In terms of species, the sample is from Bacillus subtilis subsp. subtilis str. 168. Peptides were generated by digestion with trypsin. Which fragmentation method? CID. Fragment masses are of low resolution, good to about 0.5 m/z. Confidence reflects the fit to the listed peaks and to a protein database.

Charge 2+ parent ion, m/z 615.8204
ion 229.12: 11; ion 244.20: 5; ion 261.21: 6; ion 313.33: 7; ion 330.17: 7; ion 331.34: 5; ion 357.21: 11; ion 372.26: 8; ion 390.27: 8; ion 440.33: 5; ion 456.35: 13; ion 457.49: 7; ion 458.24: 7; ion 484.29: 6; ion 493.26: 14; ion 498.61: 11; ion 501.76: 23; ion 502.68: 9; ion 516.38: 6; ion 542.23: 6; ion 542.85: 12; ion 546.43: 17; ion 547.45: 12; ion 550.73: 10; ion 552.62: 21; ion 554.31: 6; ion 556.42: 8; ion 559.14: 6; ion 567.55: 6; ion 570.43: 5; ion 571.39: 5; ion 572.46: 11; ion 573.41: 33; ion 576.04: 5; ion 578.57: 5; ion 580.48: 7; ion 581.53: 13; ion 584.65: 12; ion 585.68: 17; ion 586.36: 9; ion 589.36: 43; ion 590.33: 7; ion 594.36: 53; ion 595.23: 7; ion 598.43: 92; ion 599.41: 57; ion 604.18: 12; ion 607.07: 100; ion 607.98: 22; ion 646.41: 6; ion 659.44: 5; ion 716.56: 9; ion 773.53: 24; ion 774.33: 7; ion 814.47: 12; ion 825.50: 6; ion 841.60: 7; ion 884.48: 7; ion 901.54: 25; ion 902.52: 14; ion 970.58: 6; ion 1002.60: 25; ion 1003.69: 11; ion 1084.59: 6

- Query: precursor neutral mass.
  In daltons, 1229.626, from (m/z − 1.00728) × 2.

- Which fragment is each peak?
  261.21 y2 +NK | 390.27 y3 +E | 546.43 y5 +GV | 659.44 y6 +I | 716.56 y7 +G | 773.53 y8 +G | 901.54 y9 +Q | 1002.60 y10 +T | 501.76 y10²⁺ | 229.12 b2 +VE | 330.17 b3 +T | 572.46 b6 +QGG | 841.60 b9 +IGV | 970.58 b10 +E | 1084.59 b11 +N | 244.20 y2-NH3 | 372.26 y3-H2O | 884.48 y9-NH3 | 440.33 b4-H2O | 554.31 b6-H2O | 607.07 prec-H2O²⁺ | 774.33 y8+i | 902.52 y9+i | 1003.69 y10+i

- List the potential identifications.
  - VETQGGIGVENK [0.99]